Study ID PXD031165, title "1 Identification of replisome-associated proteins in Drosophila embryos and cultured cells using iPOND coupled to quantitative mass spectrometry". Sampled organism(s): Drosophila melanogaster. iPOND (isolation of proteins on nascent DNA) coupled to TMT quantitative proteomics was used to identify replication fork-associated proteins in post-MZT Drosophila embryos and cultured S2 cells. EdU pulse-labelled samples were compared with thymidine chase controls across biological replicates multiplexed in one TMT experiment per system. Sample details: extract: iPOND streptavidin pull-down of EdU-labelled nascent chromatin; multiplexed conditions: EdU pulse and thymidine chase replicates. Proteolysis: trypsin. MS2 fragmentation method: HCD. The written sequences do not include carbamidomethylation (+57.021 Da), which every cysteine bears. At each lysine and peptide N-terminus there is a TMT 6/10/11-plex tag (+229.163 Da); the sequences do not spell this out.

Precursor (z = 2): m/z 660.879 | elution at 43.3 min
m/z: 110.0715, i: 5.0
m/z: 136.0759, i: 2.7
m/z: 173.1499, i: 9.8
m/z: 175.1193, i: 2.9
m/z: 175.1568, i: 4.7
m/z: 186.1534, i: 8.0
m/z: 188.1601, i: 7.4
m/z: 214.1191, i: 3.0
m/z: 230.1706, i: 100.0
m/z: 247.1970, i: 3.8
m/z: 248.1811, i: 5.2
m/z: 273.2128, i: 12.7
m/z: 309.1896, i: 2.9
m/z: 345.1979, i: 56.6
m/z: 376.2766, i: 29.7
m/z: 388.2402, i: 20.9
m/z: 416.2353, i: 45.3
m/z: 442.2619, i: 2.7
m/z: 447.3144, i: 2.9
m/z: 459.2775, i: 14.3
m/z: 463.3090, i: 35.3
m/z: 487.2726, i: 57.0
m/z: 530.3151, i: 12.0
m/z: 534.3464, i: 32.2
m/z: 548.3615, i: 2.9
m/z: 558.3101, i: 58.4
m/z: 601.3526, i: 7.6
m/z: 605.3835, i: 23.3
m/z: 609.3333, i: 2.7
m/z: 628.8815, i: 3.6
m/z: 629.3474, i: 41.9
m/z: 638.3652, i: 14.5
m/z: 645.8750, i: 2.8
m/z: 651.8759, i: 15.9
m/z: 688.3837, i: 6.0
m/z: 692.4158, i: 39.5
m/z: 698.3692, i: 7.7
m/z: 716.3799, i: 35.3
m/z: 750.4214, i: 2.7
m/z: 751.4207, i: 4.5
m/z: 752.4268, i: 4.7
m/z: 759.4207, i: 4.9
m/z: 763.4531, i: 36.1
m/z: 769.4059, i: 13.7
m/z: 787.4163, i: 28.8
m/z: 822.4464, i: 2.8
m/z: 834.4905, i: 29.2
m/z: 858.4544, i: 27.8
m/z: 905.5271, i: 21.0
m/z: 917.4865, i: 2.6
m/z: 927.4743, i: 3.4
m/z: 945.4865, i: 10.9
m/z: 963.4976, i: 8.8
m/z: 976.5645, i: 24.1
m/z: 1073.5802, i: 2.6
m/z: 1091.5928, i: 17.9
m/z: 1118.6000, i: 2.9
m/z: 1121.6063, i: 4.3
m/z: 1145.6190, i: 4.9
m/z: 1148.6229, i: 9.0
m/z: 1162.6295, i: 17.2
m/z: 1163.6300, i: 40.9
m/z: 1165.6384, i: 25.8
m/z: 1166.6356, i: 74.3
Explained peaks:
376.2766,y1
463.3090,y2
534.3464,y3
605.3835,y4
692.4158,y5
763.4531,y6
834.4905,y7
905.5271,y8
976.5645,y9
345.1979,b1
416.2353,b2
487.2726,b3
558.3101,b4
629.3474,b5
716.3799,b6
787.4163,b7
858.4544,b8
945.4865,b9
698.3692,b6-H2O
769.4059,b7-H2O
927.4743,b9-H2O
388.2402,a2
459.2775,a3
530.3151,a4
601.3526,a5
688.3837,a6
759.4207,a7
917.4865,a9
651.8759,precursor-H2O²⁺
214.1191,int AAA
230.1706,tag ion
Peptide: DAAAASAASK, confident
Modifications: only the fixed ones
Elemental formula: C50[13C]8H99N13[15N]2O19
Bond coverage: 9 of 9
Neutral mass: 1319.743 Da
Residues the ladder does not order: none